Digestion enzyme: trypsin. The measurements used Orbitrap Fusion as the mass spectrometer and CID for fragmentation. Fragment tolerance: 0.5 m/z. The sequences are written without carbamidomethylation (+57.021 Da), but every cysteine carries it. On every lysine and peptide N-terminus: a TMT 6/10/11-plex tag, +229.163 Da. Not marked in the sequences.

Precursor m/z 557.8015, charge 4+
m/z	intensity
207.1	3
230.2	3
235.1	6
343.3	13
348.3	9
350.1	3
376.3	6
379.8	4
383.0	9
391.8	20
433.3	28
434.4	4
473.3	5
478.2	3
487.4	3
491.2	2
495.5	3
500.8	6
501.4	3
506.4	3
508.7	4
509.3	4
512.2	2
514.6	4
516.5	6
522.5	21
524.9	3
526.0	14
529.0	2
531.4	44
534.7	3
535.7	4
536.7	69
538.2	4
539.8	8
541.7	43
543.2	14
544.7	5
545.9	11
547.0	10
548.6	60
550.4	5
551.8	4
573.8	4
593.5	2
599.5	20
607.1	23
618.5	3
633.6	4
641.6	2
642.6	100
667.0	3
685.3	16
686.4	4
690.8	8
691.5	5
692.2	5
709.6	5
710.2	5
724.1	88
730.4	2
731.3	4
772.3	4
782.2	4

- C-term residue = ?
  Lysine, symbol K.

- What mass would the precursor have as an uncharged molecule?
  Mass (neutral) 2227.177 Da, computed as (m/z − 1.00728) × 4.

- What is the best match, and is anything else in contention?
  NREEQNLVAYPHDGK
ID confidence: 99%

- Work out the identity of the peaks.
  642.6 → b9++
724.1 → b10++
548.6 → y3 or b7-H2O++
433.3 → y2
607.1 → b8++
391.8 → y5++
599.5 → b13+++
685.3 → y4
343.3 → y4++
376.3 → y1
686.4 → y4 iso1
434.4 → y2 iso1

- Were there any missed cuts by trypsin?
  No cut occurred after R2, so the count is 1.